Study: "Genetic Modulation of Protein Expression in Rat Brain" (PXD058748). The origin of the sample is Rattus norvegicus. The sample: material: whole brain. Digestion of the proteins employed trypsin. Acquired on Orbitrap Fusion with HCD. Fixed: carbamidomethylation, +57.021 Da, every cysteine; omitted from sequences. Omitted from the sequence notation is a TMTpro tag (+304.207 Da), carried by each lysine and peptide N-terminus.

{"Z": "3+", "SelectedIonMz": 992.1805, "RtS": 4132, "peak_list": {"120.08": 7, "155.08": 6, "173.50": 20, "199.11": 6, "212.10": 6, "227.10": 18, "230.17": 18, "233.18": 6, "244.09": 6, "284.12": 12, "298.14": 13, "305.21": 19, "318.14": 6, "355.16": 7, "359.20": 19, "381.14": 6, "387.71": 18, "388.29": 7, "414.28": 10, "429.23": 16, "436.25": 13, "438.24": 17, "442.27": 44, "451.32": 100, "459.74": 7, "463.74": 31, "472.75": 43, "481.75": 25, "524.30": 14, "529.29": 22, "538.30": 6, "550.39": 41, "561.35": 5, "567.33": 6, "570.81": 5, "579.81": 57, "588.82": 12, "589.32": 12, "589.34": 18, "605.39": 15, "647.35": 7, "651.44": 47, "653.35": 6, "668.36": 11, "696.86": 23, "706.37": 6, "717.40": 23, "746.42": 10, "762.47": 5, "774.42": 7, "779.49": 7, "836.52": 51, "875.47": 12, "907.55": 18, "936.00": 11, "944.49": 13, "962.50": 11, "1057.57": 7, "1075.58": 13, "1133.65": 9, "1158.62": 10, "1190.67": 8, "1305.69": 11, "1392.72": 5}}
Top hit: HFQGTSITFSMQDGPEAGQTVK [0.99]
Formula: C118[13C]14H206N30[15N]4O41S
Theoretical neutral mass: 2973.5152 Da
Precursor error: +1.5 ppm
Protein: Bis(5'-adenosyl)-triphosphatase (Fhit, Q9JIX3)
Protein's organism: Rattus norvegicus
Neutral mass: 2973.520 Da
Residues whose order the peaks leave open: F9-Q12, P15-E16
Ions assigned: 120.08: imm. F | 155.08: internal GP | 199.11: internal PE-CO | 227.10: internal PE | 244.09: internal QD | 284.12: internal GPE | 298.14: internal PEA | 305.21: whole tag | 355.16: internal GPEA | 359.20: b3 2+ | 387.71: b4 2+ | 414.28: a1 | 429.23: b5-H2O 2+ | 438.24: b5 2+ | 442.27: b1 | 451.32: y1 | 472.75: b6-H2O 2+ | 481.75: b6 2+ | 529.29: b7-H2O 2+ | 538.30: b7 2+ | 550.39: y2 | 561.35: a2 | 567.33: y8 2+ | 579.81: b8-H2O 2+ | 588.82: b8 2+ | 589.32: b8 2+ M+1 | 589.34: b2 | 651.44: y3 | 653.35: y10 2+ | 696.86: b10-H2O 2+ | 717.40: b3 | 762.47: y4-NH3 | 774.42: b4 | 779.49: y4 | 836.52: y5 | 875.47: b5 | 907.55: y6 | 944.49: b6-H2O | 962.50: b6 | 1057.57: b7-H2O | 1075.58: b7 | 1133.65: y8 | 1158.62: b8-H2O | 1190.67: y9 | 1305.69: y10 | 1392.72: b10-H2O